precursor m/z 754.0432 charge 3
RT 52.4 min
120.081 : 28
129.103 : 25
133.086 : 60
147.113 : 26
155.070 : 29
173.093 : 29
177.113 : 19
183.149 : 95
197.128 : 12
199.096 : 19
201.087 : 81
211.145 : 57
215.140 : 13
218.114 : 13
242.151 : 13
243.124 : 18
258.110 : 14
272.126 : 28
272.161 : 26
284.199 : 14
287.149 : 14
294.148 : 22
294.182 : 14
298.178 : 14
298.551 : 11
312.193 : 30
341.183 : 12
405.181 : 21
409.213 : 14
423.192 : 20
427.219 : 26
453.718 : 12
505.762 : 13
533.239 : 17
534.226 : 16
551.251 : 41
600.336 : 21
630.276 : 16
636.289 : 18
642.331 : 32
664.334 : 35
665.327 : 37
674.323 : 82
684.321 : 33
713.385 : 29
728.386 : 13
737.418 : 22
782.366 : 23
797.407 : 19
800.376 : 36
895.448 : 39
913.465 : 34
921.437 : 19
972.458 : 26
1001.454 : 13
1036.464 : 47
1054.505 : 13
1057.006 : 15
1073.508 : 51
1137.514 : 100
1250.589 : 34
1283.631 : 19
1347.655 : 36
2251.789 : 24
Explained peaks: 147.113 -> y1, 294.148 -> y2, 423.192 -> y3, 551.251 -> y4, 664.334 -> y5, 921.437 -> y7, 1036.464 -> y8, 1137.514 -> y9, 1250.589 -> y10, 1347.655 -> y11, 674.323 -> y11²⁺, 201.087 -> b2, 272.126 -> b3, 630.276 -> b6, 800.376 -> b8, 913.465 -> b9, 129.103 -> y1-H2O, 405.181 -> y3-H2O, 533.239 -> y4-H2O, 534.226 -> y4-NH3, 600.336 -> y5-CH4SO, 1073.508 -> y9-CH4SO, 642.331 -> y11-CH4SO²⁺, 665.327 -> y11-H2O²⁺, 782.366 -> b8-H2O, 895.448 -> b9-H2O, 173.093 -> a2, 183.149 -> int. LP-CO, 197.128 -> int. TL-H2O, 211.145 -> int. LP, 215.140 -> int. TL, 242.151 -> int. QI, 258.110 -> int. EQ, 272.161 -> int. TLG, 284.199 -> int. LGL, 294.182 -> int. PIT-H2O, 312.193 -> int. PIT, 427.219 -> int. PITD, 684.321 -> int. PITDEQ
First choice: AEAEQTLGLPITDEQIQEM(ox)K [99%]
PTMs: oxidation on M19 | Formula: C95H158N24O37S | Mass error: +6.1 ppm | Matched intensity: 73% | Cleavages seen: 14 of 19 | From protein: Adenylosuccinate lyase (ADSL, P30566) | Position in protein: 47-66 | Termini: one end was not made by the enzyme | Residues whose order the peaks leave open: A1-E2, E4-T6, L7-G8, E14-Q15

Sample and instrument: Taxonomy: Homo sapiens. Protease used: trypsin. The instrument in this experiment was Q Exactive; ions were fragmented by HCD.